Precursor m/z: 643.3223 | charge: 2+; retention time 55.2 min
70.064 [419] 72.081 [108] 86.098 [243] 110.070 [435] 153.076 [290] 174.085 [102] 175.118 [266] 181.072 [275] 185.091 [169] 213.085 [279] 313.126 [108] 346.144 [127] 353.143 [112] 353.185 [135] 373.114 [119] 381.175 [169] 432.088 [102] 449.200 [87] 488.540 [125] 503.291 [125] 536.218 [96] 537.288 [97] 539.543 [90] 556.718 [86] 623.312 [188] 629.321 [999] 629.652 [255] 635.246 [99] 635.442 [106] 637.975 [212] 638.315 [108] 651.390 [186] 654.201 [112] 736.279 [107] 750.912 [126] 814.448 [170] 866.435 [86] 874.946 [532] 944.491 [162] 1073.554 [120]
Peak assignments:
70.064,immonium P
213.085,b2
175.118,y1
86.098,immonium L/I
651.390,y5
814.448,y6
185.091,a2
1073.554,y8
373.114,b3
72.081,immonium V
635.246,b5
Likeliest peptide: PDC(+57.02)VYTIYVR, strong
Modifications: carbamidomethylation on C3 | Molecular formula: C58H88N14O17S | Calculated mass: 1284.6173 Da | Error: +9.9 ppm | Explained intensity: 28% | Cleavages seen: 5 of 9 | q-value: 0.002 | Specificity: one end was not made by the enzyme

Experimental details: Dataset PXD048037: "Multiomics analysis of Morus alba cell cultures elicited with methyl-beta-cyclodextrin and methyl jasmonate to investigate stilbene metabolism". The biological source of the sample is Morus alba. Sample conditions: material: suspension culture cells; extract: total protein, phenol extraction, tryptic digest. The digestion used trypsin. Mass spectrometer: 6550 iFunnel Q-TOF LC/MS. Fragmentation method: CID.